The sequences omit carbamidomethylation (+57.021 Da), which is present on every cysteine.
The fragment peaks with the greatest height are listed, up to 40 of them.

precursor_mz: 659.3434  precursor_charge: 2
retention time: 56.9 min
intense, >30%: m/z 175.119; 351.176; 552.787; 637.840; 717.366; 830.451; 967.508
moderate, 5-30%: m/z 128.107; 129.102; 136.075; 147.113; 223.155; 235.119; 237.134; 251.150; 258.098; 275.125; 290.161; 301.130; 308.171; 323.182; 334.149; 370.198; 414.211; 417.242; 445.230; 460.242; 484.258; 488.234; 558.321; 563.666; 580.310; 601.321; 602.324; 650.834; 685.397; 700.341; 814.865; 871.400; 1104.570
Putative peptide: [+43.0058]-AVHHLHYIER
Estimated probability: 99%
Not ruled out: n/a
Mods: carbamylation on the N-terminus
Theoretical neutral mass: 1316.6738 Da
Intensity explained: 75%
Protein match: Small ribosomal subunit protein uS5m (MRPS5, P82675)
Protein positions: 275-284
Protein's organism: Homo sapiens
Observed mass: 1316.672 Da
Residues the ladder does not order: I8-E9
Matched peaks:
967.508 → y7+
830.451 → y6+
717.366 → y5+
552.787 → y8++
351.176 → b3+
175.119 → y1+
484.258 → y7++
580.310 → y4+
650.834 → parent-NH3++
488.234 → b4+
1104.570 → y8+
275.125 → internal HH
251.150 → internal HL
417.242 → y3+
602.324 → y9++
323.182 → a3+
460.242 → a4+
414.211 → internal LHY
301.130 → internal HY
601.321 → b5+
136.075 → immonium Y
700.341 → y5-NH3+
223.155 → internal HL-CO
237.134 → internal VH

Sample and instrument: The sample was obtained from Homo sapiens. Sample details: run type: fraction series; strain: HEK293; material: cells; dose: 250 µg peptide; fraction: 06. The peptides come from proteins digested with trypsin. Spectra were acquired by HCD fragmentation.